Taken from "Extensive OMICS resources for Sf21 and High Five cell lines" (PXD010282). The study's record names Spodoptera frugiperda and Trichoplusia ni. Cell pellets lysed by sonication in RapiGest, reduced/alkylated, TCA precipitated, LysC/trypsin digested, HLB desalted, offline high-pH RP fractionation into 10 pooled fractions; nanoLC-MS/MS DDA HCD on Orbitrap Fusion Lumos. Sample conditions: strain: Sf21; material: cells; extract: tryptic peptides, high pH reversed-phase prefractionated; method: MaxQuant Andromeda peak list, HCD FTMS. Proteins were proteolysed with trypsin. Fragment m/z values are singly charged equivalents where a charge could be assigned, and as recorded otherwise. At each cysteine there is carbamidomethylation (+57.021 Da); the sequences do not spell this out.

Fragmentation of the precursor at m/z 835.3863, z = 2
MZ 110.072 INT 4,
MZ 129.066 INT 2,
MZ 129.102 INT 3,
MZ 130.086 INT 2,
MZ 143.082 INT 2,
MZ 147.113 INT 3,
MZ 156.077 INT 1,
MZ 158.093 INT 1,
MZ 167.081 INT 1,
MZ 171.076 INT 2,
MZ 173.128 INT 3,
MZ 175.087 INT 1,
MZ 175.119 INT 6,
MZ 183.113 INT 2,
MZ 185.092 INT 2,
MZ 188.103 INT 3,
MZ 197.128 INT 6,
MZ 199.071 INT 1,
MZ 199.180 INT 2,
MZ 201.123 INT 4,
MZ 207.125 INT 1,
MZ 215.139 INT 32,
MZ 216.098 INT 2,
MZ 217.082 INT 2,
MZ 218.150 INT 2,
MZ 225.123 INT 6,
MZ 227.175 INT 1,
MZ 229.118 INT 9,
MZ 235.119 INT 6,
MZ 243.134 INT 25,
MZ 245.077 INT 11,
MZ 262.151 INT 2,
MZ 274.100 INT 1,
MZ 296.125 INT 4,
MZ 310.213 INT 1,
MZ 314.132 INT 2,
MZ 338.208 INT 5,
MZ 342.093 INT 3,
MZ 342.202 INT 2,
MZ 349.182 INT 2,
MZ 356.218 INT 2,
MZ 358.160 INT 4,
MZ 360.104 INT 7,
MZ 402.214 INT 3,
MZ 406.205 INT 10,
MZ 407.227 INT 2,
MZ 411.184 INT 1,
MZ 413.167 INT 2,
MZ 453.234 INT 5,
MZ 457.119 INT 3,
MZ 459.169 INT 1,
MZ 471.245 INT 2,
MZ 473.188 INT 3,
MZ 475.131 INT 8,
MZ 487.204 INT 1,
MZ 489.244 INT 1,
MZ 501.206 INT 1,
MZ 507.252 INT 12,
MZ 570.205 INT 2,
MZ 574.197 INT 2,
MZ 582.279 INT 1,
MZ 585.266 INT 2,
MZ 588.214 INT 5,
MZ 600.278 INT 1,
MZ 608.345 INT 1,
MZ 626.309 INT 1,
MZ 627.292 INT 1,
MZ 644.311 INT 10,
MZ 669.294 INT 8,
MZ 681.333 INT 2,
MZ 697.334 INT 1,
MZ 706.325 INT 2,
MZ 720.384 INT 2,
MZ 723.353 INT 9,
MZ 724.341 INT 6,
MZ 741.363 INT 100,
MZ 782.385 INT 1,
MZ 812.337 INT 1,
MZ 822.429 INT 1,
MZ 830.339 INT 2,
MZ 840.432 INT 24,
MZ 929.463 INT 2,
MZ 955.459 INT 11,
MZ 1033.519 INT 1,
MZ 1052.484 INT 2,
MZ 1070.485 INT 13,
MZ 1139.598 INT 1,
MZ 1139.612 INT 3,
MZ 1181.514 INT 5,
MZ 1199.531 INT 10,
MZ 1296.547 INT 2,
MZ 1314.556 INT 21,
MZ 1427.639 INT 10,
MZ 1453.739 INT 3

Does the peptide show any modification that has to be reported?
No modification to report.

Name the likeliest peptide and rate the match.
ELLDEDDVPHTGSSR
P(correct): 0.99

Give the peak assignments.
741.363 is y7, 215.139 is a2, 243.134 is b2, 840.432 is y8, 1314.556 is y12, 1070.485 is y10, 507.252 is y5, 955.459 is y9, 245.077 is int(DE), 1427.639 is y13, 644.311 is y6, 1199.531 is y11, 406.205 is y4, 229.118 is int(LD), 723.353 is y7-H2O, 475.131 is int(DEDD), 360.104 is int(DED), 235.119 is int(PH), 225.123 is b2-H2O, 197.128 is int(VP), 175.119 is y1, 724.341 is y7-NH3, 1181.514 is y11-H2O, 453.234 is b4-H2O, 338.208 is b3-H2O, 201.123 is int(LD-CO), 358.160 is int(LDE), 110.072 is immonium H, 342.093 is int(DED-H2O), 473.188 is int(LDED), 471.245 is b4, 217.082 is int(DE-CO), 262.151 is y2, 1296.547 is y12-H2O, 830.339 is b7, 342.202 is int(LLD), 349.182 is y3, 199.180 is int(LL-CO), 356.218 is b3, 1052.484 is y10-H2O, 582.279 is b5-H2O, 459.169 is int(EDDV), 489.244 is y5-H2O, 207.125 is int(PH-CO), 227.175 is int(LL), 822.429 is y8-H2O, 812.337 is b7-H2O, 158.093 is y1-NH3

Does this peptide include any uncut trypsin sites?
No missed sites.

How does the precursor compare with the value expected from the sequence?
theoretical_mz=835.3868; error=-0.6 ppm.

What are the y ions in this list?
y1, y2, y3, y4, y5, y6, y7, y8, y9, y10, y11, y12 and y13.

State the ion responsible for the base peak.
The annotation at m/z 741.363 is y7, which stands for the last 7 residues (PHTGSSR), charge 1+.